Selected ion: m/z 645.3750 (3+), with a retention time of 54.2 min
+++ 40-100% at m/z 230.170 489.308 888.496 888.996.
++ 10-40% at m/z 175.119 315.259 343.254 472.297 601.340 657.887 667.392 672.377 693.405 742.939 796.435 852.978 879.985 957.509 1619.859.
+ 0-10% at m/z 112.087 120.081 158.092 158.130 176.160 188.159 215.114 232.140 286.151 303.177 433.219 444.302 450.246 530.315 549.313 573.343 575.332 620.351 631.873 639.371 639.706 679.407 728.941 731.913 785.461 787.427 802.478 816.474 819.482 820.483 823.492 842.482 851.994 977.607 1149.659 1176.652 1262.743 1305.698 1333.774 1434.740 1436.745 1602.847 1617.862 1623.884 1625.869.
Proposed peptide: [TMT6plex]-IEEALGDK[TMT6plex]AVFAGR
Estimated confidence: secure
Modified residues: a TMT 6/10/11-plex tag on the N-terminus and a TMT 6/10/11-plex tag on K8; Chemical formula: C81[13C]8H146N20[15N]2O25; Theoretical neutral mass: 1933.1039 Da; Precursor mass error: -0.4 ppm; Share of listed intensity explained: 64%; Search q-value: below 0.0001; Protein: Beta-enolase (Eno3, P21550); Protein positions: 413-426; Protein's organism: Mus musculus; Observed mass: 1933.103 Da; Residues whose order the peaks leave open: none
Peak labels: y7²⁺ (489.31) | cleaved tag (230.17) | b9²⁺ (693.41) | b4 (672.38) | b7 (957.51) | y13²⁺ (796.44) | b10²⁺ (742.94) | y1 (175.12) | b3 (601.34) | b8²⁺ (657.89) | b2 (472.30) | y11²⁺ (667.39) | a1 (315.26) | b1 (343.25) | b11²⁺ (816.47) | y12²⁺ (731.91) | b5 (785.46) | imm(F) (120.08) | y1-NH3 (158.09) | y4 (450.25) | b12²⁺ (851.99) | y9 (1149.66) | y6 (620.35) | y9²⁺ (575.33) | y2-NH3 (215.11) | y7 (977.61) | prec-H2O³⁺ 13C (639.71) | y3 (303.18) | y3-NH3 (286.15) | a3 (573.34) | imm(R-NH3) (112.09) | y10²⁺ (631.87) | y10 (1262.74) | int GDK[TMT6plex] (530.32) | y13-H2O²⁺ (787.43) | y5 (549.31) | y11 (1333.77) | prec-H2O³⁺ (639.37) | y2 (232.14) | b6 (842.48) | y4-NH3 (433.22) | a2 (444.30)

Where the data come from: The sample was taken from Mus musculus. The sample: strain: C57BL/6N; sex: male and female mixed in TMT set. For digestion, trypsin was used. Run on Orbitrap Exploris 240, fragmented with HCD.